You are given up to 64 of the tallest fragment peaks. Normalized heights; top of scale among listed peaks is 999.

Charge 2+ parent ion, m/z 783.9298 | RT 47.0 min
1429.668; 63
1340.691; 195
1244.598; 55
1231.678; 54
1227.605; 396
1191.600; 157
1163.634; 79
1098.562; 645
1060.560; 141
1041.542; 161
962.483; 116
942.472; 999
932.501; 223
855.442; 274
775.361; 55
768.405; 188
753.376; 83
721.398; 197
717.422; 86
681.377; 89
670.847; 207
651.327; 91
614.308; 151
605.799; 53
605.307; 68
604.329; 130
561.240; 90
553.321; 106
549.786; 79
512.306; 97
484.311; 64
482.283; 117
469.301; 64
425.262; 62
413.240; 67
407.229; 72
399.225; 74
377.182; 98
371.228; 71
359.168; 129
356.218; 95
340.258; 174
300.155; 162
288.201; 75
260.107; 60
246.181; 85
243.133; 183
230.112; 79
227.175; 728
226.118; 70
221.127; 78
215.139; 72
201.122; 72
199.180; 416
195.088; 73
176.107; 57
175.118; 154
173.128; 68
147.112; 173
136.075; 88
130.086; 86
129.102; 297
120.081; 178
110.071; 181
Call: LLLEGVSSSQAGHLR (prob. 99%)
Calculated mass: 1565.8526 Da
Mass error: -4.8 ppm
Bonds covered: 13 of 14
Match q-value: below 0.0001
Identified fragments:
1429.668; 63 none
1340.691; 195 y13+
1244.598; 55 none
1231.678; 54 none
1227.605; 396 y12+
1191.600; 157 none
1163.634; 79 none
1098.562; 645 y11+
1060.560; 141 none
1041.542; 161 y10+
962.483; 116 none
942.472; 999 y9+
932.501; 223 none
855.442; 274 y8+
775.361; 55 none
768.405; 188 y7+
753.376; 83 none
721.398; 197 none
717.422; 86 none
681.377; 89 y6+
670.847; 207 y13++
651.327; 91 none
614.308; 151 y12++
605.799; 53 none
605.307; 68 none
604.329; 130 none
561.240; 90 none
553.321; 106 y5+
549.786; 79 y11++
512.306; 97 none
484.311; 64 none
482.283; 117 y4+
469.301; 64 b4+
425.262; 62 y3+
413.240; 67 internal LLEG
407.229; 72 none
399.225; 74 internal LEGV
377.182; 98 none
371.228; 71 none
359.168; 129 none
356.218; 95 internal LLE
340.258; 174 b3+
300.155; 162 internal LEG
288.201; 75 y2+
260.107; 60 none
246.181; 85 none
243.133; 183 internal LE
230.112; 79 none
227.175; 728 b2+
226.118; 70 none
221.127; 78 none
215.139; 72 internal LE-CO
201.122; 72 none
199.180; 416 a2+
195.088; 73 internal GH
176.107; 57 none
175.118; 154 y1+
173.128; 68 none
147.112; 173 none
136.075; 88 none
130.086; 86 none
129.102; 297 none
120.081; 178 none
110.071; 181 imm H

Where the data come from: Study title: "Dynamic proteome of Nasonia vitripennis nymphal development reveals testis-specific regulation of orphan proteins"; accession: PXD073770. Source organism: Nasonia vitripennis. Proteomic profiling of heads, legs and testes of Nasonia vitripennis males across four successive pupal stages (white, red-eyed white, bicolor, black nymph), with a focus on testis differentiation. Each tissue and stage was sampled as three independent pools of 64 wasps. Cleaved with trypsin. These spectra were measured on Q Exactive HF.